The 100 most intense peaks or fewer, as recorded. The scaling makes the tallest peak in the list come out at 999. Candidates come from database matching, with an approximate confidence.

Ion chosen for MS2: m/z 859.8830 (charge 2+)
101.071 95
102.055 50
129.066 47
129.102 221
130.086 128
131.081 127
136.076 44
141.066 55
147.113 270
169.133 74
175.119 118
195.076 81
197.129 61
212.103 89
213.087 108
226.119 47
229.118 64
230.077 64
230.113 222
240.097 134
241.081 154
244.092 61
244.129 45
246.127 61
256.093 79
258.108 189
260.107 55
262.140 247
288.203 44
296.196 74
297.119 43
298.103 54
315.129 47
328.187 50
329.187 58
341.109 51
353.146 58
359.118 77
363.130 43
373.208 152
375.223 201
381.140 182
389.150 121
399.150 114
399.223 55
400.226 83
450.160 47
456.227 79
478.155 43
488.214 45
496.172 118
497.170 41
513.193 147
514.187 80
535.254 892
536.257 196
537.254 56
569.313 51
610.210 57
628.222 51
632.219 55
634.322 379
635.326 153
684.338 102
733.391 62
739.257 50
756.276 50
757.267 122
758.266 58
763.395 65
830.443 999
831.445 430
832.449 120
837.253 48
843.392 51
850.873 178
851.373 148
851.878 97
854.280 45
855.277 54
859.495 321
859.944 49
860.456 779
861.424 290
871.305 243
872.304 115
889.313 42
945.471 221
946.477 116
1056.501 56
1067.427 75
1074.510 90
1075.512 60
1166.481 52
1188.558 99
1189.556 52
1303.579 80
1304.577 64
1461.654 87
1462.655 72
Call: QEGTDNEDPVVC(+57.02)LDK (prob. 99%)
Modifications: carbamidomethylation on C12
Elemental formula: C69H111N19O30S
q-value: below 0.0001
From protein: Sickle tail protein homolog (KIAA1217, Q5T5P2)
Species: Homo sapiens
Stretches of unproven order: Q1-E2
Fragment matches: 101.071 is a1, 102.055 is imm(E), 129.102 is y1-H2O, 130.086 is y1-NH3, 147.113 is y1, 169.133 is int PV-CO, 197.129 is int PV, 213.087 is int DP, 229.118 is int LD, 230.077 is int DN, 230.113 is a2, 240.097 is b2-H2O, 241.081 is b2-NH3, 244.092 is int NE, 244.129 is y2-H2O, 258.108 is b2, 260.107 is int VC(+57.02), 262.140 is y2, 296.196 is int PVV, 297.119 is b3-H2O, 298.103 is b3-NH3, 315.129 is b3, 341.109 is int DNE-H2O, 359.118 is int DNE, 375.223 is y3, 389.150 is int C(+57.02)LD, 399.150 is b4-NH3, 456.227 is int PVVC(+57.02), 488.214 is int VC(+57.02)LD, 513.193 is b5-H2O, 535.254 is y4, 536.257 is y4 M+1, 569.313 is int PVVC(+57.02)L, 628.222 is b6-NH3, 634.322 is y5, 635.326 is y5 M+1, 684.338 is int PVVC(+57.02)LD, 733.391 is y6, 756.276 is b7-H2O, 757.267 is b7-NH3, 758.266 is b7-NH3 M+1, 830.443 is y7, 831.445 is y7 M+1, 832.449 is y7 M+2, 850.873 is p-H2O++, 851.373 is p-H2O++ M+1, 851.878 is p-H2O++ M+2, 871.305 is b8-H2O, 872.304 is b8-H2O M+1, 889.313 is b8, 945.471 is y8, 946.477 is y8 M+1, 1056.501 is y9-H2O, 1067.427 is b10-H2O, 1074.510 is y9, 1075.512 is y9 M+1, 1188.558 is y10, 1189.556 is y10 M+1, 1303.579 is y11, 1304.577 is y11 M+1, 1461.654 is y13, 1462.655 is y13 M+1

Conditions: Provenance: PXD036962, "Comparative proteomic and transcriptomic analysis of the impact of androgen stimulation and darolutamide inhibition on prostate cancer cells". The sample material stems from Homo sapiens. Conditions of this sample: strain: VCaP; material: prostate cancer cell line. Digestion protease: trypsin. Fragmentation by HCD; spectra measured on Q Exactive Plus.